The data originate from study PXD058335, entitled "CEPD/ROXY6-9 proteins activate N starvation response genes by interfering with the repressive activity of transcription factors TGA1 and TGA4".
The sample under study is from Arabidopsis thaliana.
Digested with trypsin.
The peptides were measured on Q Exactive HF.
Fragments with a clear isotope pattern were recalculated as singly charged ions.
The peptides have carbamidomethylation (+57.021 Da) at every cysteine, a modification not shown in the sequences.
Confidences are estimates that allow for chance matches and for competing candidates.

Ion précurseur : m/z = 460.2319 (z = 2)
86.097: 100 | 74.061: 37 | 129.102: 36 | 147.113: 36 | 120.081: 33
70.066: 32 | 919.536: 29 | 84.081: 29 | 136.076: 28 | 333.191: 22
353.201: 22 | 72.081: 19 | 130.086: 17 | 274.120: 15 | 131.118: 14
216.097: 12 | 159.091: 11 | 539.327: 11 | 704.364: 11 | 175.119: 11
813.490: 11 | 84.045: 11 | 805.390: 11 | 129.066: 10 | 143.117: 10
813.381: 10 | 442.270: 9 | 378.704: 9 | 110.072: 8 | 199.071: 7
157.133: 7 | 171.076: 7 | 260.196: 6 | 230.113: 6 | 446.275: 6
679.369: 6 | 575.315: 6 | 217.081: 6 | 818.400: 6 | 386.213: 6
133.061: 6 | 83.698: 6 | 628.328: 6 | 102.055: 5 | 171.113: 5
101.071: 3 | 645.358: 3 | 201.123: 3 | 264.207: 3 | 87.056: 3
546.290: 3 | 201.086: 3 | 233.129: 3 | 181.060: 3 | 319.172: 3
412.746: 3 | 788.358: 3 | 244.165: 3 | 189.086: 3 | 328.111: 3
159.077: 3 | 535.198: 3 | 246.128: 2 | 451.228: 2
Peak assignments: y1 = 147.11 | y2 = 333.19 | y3 = 446.28 | y4 = 575.32 | y5 = 704.36 | y6 = 818.40 | b2 = 216.10 | y1-18 = 129.10 | y1-17 = 130.09 | b2-17 = 199.07 | b3-17 = 328.11 | a1 = 74.06 | p-18(2+) = 451.23 | imm(E-18) = 84.05 | imm(K-17) = 84.08 | imm(L/I) = 86.10 | imm(N) = 87.06 | imm(E) = 102.06 | imm(W) = 159.09
Interpretation: TNEEIWK - probable
Calculated monoisotopic mass: 918.4447 Da; Precursor error: +4.9 ppm; Intensity explained: 47%; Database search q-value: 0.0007; Neutral mass: 918.449 Da; Order not shown by the fragments: none